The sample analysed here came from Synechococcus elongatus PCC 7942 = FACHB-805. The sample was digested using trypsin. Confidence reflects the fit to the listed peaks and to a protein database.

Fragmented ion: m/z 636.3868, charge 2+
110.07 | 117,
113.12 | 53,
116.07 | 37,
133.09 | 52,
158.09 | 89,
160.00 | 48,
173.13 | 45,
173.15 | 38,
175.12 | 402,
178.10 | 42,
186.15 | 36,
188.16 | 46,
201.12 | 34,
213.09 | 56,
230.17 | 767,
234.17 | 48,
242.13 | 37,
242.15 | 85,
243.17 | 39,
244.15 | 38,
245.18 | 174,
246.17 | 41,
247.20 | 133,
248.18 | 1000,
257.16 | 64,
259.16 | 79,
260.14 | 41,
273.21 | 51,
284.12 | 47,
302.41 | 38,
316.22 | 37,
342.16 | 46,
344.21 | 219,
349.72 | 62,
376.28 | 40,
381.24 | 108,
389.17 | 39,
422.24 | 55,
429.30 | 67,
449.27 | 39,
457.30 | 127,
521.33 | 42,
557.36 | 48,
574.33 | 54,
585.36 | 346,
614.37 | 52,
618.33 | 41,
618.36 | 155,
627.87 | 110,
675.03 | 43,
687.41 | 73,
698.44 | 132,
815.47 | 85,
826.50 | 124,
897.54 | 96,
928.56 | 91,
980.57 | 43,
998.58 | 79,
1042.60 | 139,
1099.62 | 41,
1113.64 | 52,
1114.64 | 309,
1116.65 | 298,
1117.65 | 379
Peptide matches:
- [TMT6plex]-NLQIQATVR | 0.99
Modifications: a TMT 6/10/11-plex tag on the N-terminus
Monoisotopic mass: 1270.7560 Da
Precursor error: +2.4 ppm
Bond coverage: 8 of 8
Protein: DUF3352 domain-containing protein (Synpcc7942_0614, Q31QM3)
Protein positions: 441-449
Taxon: Synechococcus elongatus
Observed mass: 1270.759 Da
Annotated peaks:
mz,ion
175.12,y1+
574.33,y5+
687.41,y6+
815.47,y7+
928.56,y8+
344.21,b1+
457.30,b2+
585.36,b3+
698.44,b4+
826.50,b5+
897.54,b6+
998.58,b7+
158.09,y1-NH3+
257.16,y2-NH3+
980.57,b7-H2O+
316.22,a1+
429.30,a2+
557.36,a3+
627.87,precursor-NH3++
230.17,intact tag